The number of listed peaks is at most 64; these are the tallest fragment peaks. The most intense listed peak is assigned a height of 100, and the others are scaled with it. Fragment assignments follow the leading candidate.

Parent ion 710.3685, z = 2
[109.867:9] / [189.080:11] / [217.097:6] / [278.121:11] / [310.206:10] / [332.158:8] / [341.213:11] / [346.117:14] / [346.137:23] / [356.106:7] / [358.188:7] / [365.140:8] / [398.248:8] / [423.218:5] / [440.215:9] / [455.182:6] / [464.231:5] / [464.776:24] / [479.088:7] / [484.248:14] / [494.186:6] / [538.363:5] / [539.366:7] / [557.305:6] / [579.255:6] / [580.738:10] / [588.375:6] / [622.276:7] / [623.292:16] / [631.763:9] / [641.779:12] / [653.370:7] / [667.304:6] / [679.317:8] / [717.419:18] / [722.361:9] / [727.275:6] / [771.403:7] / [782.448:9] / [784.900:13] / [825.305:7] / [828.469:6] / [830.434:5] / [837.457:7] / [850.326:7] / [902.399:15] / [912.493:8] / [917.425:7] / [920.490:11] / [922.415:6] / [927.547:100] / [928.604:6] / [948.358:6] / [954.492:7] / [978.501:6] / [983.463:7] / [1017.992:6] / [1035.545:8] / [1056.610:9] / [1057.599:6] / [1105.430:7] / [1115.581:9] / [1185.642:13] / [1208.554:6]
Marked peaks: 588.375 (y5) | 717.419 (y6 +E) | 1185.642 (y10) | 217.097 (b2-H2O)
First choice: FSEEPLELLSQK
Chance of being right: 90%
Molecular formula: C64H102N14O22
Theoretical neutral mass: 1418.7293 Da
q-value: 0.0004
Protein: Carboxylesterase 5A (Ces5a, Q6AW46)
Residues: 319-330
Termini: one end was not made by the enzyme
Residues the ladder does not order: F1-S2, E3-L6, L8-K12

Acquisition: Sample from Mus musculus. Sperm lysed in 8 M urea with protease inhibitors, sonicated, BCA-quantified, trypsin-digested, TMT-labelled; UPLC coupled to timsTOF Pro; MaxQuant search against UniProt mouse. The sample: material: sperm from caudal epididymis; time: 8 weeks old; multiplexed genotypes: Tmem232 knockout and wild type. For digestion, trypsin was used. Acquisition was done on timsTOF Pro. These are deconvoluted peaks, so an ion of higher charge, the precursor included, can appear at its 1+ m/z.